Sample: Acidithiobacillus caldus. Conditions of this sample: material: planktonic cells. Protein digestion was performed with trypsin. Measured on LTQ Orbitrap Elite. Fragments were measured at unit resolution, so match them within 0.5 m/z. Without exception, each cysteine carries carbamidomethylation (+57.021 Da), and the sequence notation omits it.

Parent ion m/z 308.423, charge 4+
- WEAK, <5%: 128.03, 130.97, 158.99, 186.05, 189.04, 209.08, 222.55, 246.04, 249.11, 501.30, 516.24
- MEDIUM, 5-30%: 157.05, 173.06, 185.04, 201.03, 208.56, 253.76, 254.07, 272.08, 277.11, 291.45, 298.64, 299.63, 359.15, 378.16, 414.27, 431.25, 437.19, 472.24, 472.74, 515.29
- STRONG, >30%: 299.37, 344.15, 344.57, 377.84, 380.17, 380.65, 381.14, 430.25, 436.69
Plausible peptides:
1) VTSALAGHYRR - 0.99
Chemical formula: C53H87N19O15
Monoisotopic mass: 1229.6629 Da
Explained intensity: 42%
Cleavages seen: 5 of 10
Observed mass: 1229.663 Da
Order taken from the database: S3-A4, G7-R11
Peak labels:
m/z 380.17: y6 2+
m/z 344.57: y5 2+ or y9 3+
m/z 436.69: y7 2+
m/z 359.15: b4
m/z 378.16: y10 3+
m/z 201.03: b2
m/z 472.24: b5 or y8 2+
m/z 173.06: a2
m/z 254.07: y6 3+
m/z 272.08: b6 2+